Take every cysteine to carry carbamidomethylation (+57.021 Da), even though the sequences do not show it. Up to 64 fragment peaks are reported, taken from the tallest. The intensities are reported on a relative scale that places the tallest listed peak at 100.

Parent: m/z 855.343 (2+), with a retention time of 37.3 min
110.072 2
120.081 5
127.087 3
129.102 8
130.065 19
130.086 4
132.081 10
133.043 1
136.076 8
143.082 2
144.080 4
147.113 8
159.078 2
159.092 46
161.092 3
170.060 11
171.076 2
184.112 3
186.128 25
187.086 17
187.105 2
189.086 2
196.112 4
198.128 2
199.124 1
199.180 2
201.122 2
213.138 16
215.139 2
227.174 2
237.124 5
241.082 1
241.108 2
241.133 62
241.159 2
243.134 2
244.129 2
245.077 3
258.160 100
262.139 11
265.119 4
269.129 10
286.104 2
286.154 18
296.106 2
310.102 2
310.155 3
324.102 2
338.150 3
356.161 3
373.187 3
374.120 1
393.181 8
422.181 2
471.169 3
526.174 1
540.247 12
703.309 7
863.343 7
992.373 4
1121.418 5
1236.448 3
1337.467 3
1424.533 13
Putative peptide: WVSTDEECYFMDK [0.99]
Modified residues: only the fixed ones | Molecular formula: C75H104N16O26S2 | Calculated monoisotopic mass: 1708.6749 Da | Cleavages seen: 11 of 12 | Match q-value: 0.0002 | Neutral mass: 1708.671 Da
Peak labels:
120.081 Imm-F
129.102 y1-H2O
130.086 y1-NH3
133.043 Imm-C(cam)
136.076 Imm-Y
147.113 y1
159.092 Imm-W
161.092 internal ST-CO
171.076 internal ST-H2O
189.086 internal ST
244.129 y2-H2O
245.077 internal DE
258.160 a2
262.139 y2
286.154 b2
296.106 internal CY-CO
324.102 internal CY
373.187 b3
374.120 internal DEE
393.181 y3
471.169 internal CYF
540.247 y4
703.309 y5
863.343 y6
992.373 y7
1121.418 y8
1236.448 y9
1424.533 y11

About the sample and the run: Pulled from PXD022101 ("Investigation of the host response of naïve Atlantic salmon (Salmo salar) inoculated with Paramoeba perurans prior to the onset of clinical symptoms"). The sample analysed here came from Salmo salar. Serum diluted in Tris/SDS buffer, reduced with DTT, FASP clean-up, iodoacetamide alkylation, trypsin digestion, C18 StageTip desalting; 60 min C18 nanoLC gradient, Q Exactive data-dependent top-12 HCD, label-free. Recorded for this sample: material: blood serum. Peptides were generated by digestion with trypsin. MS2 spectra: HCD, acquired on Q Exactive.